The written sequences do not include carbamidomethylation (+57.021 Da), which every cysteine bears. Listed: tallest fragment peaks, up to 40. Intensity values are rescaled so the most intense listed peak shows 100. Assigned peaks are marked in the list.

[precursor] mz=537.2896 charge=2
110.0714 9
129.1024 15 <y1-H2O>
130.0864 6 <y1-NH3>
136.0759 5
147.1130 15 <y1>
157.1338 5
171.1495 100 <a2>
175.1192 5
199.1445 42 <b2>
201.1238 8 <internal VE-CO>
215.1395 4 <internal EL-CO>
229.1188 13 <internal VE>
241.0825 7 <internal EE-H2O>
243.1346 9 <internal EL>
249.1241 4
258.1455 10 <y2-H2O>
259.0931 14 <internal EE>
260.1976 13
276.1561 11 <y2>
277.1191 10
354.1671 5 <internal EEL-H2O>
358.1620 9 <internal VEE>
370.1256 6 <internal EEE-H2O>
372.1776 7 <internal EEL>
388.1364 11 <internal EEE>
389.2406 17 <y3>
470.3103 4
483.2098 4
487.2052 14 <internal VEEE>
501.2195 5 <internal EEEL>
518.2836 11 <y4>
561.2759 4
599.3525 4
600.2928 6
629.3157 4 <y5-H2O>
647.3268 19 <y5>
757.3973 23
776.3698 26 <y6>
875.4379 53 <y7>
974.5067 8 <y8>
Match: VVVEEELEK (0.99)
Modifications: none
Elemental formula: C47H80N10O18
Theoretical neutral mass: 1072.5652 Da
Precursor mass error: -0.5 ppm
Intensity explained: 82%
From protein: DNA topoisomerase 1 (topA, D5RCN1)
Precursor neutral mass: 1072.565 Da
Order not shown by the fragments: none

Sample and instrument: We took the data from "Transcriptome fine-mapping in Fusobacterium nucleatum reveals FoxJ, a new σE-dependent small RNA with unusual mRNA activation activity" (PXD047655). Material from Fusobacterium nucleatum subsp. nucleatum ATCC 23726 was analysed. Sample conditions: strain: ATCC 23726; material: cells; genome: NZ_CP028109.1. Peptides were produced with trypsin as the protease. Which instrument and fragmentation? Orbitrap Fusion and HCD.